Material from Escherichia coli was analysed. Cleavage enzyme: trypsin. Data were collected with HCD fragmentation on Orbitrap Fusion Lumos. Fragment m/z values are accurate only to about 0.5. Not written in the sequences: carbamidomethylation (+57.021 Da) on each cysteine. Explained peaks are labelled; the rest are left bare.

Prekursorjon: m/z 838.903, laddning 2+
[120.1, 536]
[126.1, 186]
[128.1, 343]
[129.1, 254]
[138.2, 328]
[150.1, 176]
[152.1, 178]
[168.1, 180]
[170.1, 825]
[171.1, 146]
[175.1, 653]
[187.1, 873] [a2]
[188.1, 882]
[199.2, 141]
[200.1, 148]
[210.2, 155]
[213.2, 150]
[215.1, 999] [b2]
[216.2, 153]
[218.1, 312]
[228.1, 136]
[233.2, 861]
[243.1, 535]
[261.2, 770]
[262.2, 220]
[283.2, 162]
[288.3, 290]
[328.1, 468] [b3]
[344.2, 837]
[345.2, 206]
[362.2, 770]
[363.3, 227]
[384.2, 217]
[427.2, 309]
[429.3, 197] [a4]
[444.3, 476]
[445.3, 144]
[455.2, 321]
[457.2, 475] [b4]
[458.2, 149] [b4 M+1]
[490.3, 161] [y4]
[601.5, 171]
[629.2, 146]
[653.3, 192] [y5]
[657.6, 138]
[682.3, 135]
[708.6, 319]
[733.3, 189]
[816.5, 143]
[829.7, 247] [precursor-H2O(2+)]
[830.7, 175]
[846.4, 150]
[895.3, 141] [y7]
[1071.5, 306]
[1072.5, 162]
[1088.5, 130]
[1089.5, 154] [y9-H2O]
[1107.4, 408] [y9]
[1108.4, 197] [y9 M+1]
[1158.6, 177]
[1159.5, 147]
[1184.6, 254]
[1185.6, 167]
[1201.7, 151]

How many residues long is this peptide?
It contains 14 residues.

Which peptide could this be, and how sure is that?
* DVIELPDNQYDLDK (confident, 99%)